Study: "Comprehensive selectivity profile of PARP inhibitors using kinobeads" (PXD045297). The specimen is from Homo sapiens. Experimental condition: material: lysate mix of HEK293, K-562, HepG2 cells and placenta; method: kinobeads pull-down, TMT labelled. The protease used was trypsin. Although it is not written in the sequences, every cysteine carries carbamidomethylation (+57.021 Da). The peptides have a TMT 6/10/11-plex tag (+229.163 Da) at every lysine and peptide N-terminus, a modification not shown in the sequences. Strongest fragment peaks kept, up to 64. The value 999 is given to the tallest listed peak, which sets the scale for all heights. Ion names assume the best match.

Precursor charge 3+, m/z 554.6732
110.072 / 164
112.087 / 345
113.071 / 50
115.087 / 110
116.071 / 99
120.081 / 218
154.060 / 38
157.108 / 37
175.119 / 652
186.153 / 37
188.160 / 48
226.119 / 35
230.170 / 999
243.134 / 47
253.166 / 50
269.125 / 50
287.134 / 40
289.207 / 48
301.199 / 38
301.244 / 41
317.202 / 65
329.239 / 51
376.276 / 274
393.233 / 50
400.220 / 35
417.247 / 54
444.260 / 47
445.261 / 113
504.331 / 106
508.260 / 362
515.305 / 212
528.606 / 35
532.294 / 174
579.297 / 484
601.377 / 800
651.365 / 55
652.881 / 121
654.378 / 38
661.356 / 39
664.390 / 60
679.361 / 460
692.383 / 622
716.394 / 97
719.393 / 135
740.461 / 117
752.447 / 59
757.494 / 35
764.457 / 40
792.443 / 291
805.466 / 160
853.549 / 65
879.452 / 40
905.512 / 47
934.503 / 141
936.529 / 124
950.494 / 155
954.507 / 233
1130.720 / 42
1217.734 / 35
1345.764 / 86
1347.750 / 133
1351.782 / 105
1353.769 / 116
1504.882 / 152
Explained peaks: 376.28 y1 +K, 504.33 y2 +Q, 601.38 y3 +P, 301.20 y3(2+), 757.49 y4 +R, 1130.72 y7 +FII, 1217.73 y8 +S, 317.20 b1 +S, 445.26 b2 +Q, 532.29 b3 +S, 679.36 b4 +F, 792.44 b5 +I, 905.51 b6 +I, 740.46 y4-NH3, 853.55 y5-NH3, 661.36 b4-H2O, 289.21 a1, 651.37 a4, 112.09 immonium R-NH3, 120.08 immonium F, 230.17 tag ion
Interpretation: SQSFIIRPQK
Match confidence: firm
Could also be: none found
Modifications: only the fixed ones | Calculated mass: 1661.0030 Da | Error: -3.2 ppm | Backbone bonds with an ion: 9 of 9 | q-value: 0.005 | Source protein: Focal adhesion kinase 1 (PTK2, Q05397) | Organism: Homo sapiens